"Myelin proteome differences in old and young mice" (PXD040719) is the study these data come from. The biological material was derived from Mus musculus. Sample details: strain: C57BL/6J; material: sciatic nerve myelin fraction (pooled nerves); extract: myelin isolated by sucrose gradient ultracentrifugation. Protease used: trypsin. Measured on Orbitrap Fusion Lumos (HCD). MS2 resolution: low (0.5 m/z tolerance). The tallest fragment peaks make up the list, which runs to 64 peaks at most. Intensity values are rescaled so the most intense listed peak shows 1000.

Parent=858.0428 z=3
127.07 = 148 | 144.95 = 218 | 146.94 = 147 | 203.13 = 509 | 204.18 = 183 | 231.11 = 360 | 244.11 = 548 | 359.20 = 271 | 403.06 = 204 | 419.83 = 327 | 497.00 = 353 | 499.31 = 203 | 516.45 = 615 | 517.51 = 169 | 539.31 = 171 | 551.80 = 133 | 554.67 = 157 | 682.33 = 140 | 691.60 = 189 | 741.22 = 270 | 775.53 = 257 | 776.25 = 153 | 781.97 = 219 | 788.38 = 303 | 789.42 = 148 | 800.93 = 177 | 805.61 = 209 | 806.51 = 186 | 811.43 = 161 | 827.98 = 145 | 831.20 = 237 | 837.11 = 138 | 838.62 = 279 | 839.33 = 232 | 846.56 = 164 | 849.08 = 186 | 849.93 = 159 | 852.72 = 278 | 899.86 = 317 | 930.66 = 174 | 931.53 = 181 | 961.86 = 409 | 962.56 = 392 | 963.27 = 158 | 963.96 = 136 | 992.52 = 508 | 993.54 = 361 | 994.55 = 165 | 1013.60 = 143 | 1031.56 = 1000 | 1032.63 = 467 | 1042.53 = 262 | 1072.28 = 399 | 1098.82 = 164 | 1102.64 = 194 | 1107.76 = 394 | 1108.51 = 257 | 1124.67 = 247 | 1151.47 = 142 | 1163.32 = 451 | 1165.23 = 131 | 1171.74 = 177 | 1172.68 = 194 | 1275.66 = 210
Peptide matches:
1. TEQASEEHEQETAAPEHEGTHPK (0.99)
Elemental formula: C105H158N32O44; Theoretical neutral mass: 2571.1110 Da; Mass error: -1.7 ppm; Bonds covered: 10 of 22; Protein match: A-kinase anchor protein 12 (Akap12, Q9WTQ5); Location: 1311-1333; Protein's organism: Mus musculus; Neutral mass: 2571.107 Da
Ion assignments:
1031.56,y9
516.45,y9^2
244.11,y2
203.13,a2
1032.63,y9 M+1
1072.28,y19^2
1107.76,y20^2
231.11,b2
899.86,y16^2
788.38,y7-NH3
359.20,b3
831.20,y15^2
499.31,b5-H2O
1102.64,y10
1171.74,y21^2
539.31,y5
789.42,y7-NH3 M+1
1151.47,b10-H2O
963.96,y17^2
551.80,y10^2
1165.23,b21^2